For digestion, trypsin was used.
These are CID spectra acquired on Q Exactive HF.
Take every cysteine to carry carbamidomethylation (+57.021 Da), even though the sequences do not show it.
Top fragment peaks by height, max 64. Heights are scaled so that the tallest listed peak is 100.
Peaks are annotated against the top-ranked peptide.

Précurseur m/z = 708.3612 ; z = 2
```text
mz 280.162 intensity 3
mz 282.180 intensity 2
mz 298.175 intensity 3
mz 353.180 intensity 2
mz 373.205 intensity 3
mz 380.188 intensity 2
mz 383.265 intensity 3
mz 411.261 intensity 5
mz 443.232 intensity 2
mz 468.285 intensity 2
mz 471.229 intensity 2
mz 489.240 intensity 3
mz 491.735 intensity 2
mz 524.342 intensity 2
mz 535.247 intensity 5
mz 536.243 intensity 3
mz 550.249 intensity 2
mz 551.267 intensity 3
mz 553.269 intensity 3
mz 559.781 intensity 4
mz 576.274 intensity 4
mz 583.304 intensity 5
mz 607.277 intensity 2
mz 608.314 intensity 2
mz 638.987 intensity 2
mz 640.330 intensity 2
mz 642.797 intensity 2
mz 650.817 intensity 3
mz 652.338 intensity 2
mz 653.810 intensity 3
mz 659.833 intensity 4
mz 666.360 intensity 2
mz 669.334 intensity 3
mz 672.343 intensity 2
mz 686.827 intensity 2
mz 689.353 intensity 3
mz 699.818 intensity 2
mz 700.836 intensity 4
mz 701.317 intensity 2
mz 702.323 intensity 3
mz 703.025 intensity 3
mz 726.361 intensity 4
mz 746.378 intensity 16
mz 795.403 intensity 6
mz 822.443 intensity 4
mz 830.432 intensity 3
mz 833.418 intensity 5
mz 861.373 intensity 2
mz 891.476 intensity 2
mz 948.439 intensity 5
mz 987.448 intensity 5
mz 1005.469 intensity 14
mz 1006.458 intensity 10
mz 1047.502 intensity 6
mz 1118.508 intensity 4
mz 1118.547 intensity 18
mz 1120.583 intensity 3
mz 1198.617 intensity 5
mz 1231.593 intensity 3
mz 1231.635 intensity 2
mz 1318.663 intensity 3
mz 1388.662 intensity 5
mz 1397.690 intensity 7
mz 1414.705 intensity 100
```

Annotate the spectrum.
{"489.240": "y4", "576.274": "y5", "689.353": "y6", "746.378": "y7", "833.418": "y8", "948.439": "y9", "1005.469": "y10", "1118.547": "y11", "559.781": "y11++", "1231.635": "y12", "1318.663": "y13", "659.833": "y13++", "298.175": "b3", "411.261": "b4", "468.285": "b5", "583.304": "b6", "471.229": "y4-H2O", "672.343": "y6-NH3", "987.448": "y10-H2O", "551.267": "y11-NH3++", "650.817": "y13-H2O++", "280.162": "b3-H2O", "652.338": "b7-H2O", "822.443": "b9-H2O", "383.265": "a4"}

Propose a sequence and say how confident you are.
* PSILGDSGISGQER | 99%

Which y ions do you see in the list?
y4, y5, y6, y7, y8, y9, y10, y11, y12 and y13.

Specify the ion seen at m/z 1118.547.
m/z 1118.547 corresponds to y11, i.e. the last 11 residues (LGDSGISGQER), charge 1+.

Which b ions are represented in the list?
b3, b4, b5 and b6.

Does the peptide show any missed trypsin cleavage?
No.